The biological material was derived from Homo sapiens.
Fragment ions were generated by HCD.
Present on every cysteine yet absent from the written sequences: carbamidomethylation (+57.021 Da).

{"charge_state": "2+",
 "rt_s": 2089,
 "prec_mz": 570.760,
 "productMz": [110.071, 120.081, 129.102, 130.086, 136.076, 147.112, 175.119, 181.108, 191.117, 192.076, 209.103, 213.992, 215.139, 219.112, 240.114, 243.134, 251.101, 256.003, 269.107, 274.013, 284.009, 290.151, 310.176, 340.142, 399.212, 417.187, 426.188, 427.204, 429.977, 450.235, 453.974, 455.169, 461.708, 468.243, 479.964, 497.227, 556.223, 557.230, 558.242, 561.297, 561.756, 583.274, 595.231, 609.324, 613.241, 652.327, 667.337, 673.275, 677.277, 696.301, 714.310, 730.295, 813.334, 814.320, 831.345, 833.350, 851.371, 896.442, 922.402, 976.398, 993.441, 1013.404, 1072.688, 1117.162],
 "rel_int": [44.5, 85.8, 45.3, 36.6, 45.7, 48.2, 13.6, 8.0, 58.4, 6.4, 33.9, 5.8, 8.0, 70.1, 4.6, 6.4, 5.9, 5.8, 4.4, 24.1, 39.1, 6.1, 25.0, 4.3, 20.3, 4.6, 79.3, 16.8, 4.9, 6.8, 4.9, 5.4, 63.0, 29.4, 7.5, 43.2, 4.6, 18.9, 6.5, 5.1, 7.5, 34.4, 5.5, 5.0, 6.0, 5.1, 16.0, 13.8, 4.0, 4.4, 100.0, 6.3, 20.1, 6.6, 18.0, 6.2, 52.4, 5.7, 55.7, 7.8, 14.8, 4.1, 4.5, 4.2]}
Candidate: FAAHMDGTYK - confident
Formula: C51H73N13O15S
Theoretical neutral mass: 1139.5070 Da
Protein's organism: Homo sapiens
Order not fixed by the main ion series: none
Peak assignments: 110.071 is H immonium | 120.081 is F immonium | 129.102 is y1-H2O | 130.086 is y1-NH3 | 136.076 is Y immonium | 147.112 is y1 | 181.108 is AH-CO internal | 191.117 is a2 | 209.103 is AH internal | 219.112 is b2 | 269.107 is HM internal | 290.151 is b3 | 310.176 is y2 | 340.142 is AHM internal | 399.212 is a4 | 417.187 is y7-H2O^2 | 426.188 is y7^2 | 427.204 is b4 | 450.235 is y4-H2O | 455.169 is AHMD internal | 461.708 is y8^2 | 468.243 is y4 | 497.227 is y9^2 | 558.242 is b5 | 561.756 is parent-H2O^2 | 583.274 is y5 | 673.275 is b6 | 696.301 is y6-H2O | 714.310 is y6 | 730.295 is b7 | 813.334 is b8-H2O | 831.345 is b8 | 833.350 is y7-H2O | 851.371 is y7 | 922.402 is y8 | 976.398 is b9-H2O | 993.441 is y9